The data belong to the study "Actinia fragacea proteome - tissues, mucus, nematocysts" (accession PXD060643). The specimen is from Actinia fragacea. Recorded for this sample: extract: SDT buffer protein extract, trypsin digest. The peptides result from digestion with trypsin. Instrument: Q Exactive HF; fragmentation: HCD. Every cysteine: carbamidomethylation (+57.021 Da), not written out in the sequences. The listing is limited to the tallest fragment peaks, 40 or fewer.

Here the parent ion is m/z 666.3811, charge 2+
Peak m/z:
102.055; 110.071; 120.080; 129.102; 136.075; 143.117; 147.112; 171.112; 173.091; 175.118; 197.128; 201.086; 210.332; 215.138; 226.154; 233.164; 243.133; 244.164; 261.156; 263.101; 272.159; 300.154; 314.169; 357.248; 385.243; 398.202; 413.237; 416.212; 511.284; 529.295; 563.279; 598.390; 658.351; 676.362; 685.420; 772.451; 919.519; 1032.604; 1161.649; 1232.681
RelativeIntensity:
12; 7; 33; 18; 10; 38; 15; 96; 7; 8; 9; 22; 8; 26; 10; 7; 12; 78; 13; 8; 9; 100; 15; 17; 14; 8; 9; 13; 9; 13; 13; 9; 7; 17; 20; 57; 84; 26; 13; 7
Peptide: VAEIFSSGALLPK
Est. probability: 0.99
Modifications: none
Formula: C62H102N14O18
Theoretical neutral mass: 1330.7497 Da
Mass error: -1.5 ppm
Backbone bonds with an ion: 10 of 12
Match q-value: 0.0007
From protein: Heterogeneous nuclear ribonucleoprotein R-like (LOC116302305, A0A6P8IKW7)
Precursor neutral mass: 1330.748 Da
Residues whose order the peaks leave open: G8-L10
Annotated peaks:
- 147.112: y1 +K
- 244.164: y2 +P
- 357.248: y3 +L
- 598.390: y6 +GAL
- 685.420: y7 +S
- 772.451: y8 +S
- 919.519: y9 +F
- 1032.604: y10 +I
- 1161.649: y11 +E
- 1232.681: y12 +A
- 171.112: b2 +VA
- 300.154: b3 +E
- 413.237: b4 +I
- 129.102: y1-H2O
- 226.154: y2-H2O
- 143.117: a2
- 272.159: a3
- 385.243: a4
- 173.091: AE-CO internal
- 201.086: AE internal
- 215.138: EI-CO internal
- 233.164: IF-CO internal
- 243.133: EI internal
- 261.156: IF internal
- 314.169: AEI internal
- 102.055: imm(E)
- 120.080: imm(F)